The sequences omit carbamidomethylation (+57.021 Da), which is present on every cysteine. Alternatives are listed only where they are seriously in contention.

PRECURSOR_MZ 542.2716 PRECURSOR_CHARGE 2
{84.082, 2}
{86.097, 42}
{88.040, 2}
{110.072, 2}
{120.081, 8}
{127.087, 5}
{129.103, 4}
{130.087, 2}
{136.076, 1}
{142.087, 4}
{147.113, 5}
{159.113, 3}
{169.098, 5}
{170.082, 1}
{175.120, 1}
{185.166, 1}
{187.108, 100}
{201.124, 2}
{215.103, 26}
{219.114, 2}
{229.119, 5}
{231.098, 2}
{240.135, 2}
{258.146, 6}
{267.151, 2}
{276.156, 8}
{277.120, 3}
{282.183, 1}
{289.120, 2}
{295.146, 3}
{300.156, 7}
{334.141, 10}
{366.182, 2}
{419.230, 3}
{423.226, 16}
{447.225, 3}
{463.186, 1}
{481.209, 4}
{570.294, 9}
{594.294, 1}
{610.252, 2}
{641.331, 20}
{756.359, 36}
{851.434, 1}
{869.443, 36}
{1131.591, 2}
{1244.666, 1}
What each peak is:
m/z 147.113: y1
m/z 276.156: y2
m/z 423.226: y3
m/z 570.294: y4
m/z 641.331: y5
m/z 756.359: y6
m/z 869.443: y7
m/z 215.103: b2
m/z 129.103: y1-H2O
m/z 130.087: y1-NH3
m/z 258.146: y2-H2O
m/z 851.434: y7-H2O
m/z 88.040: a1
m/z 187.108: a2
m/z 201.124: internal ID-CO
m/z 219.114: internal AF
m/z 229.119: internal ID
m/z 267.151: internal FF-CO
m/z 277.120: internal FE
m/z 295.146: internal FF
m/z 300.156: internal IDA
m/z 334.141: internal DAF
m/z 366.182: internal AFF
m/z 447.225: internal IDAF
m/z 481.209: internal DAFF
m/z 84.082: Imm-K-NH3
m/z 86.097: Imm-L/I
m/z 120.081: Imm-F
Match: DVIDAFFEK
Probability: 0.99
Chemical formula: C51H74N10O16
Calculated mass: 1082.5284 Da
Intensity explained: 90%
Bonds covered: 7 of 8
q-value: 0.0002
Stretches of unproven order: D1-V2

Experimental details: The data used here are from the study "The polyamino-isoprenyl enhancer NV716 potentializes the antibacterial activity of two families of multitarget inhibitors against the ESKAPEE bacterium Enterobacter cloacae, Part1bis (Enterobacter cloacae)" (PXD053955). The sample was taken from Enterobacter cloacae. Experimental condition: strain: ATCC 23355; material: cell lysate; extract: streptavidin enrichment of click-labelled proteins. The protease here was trypsin. Acquisition instrument: Q Exactive Plus. The peak lists were processed by MaxQuant, which moves fragments of known charge to their 1+ m/z.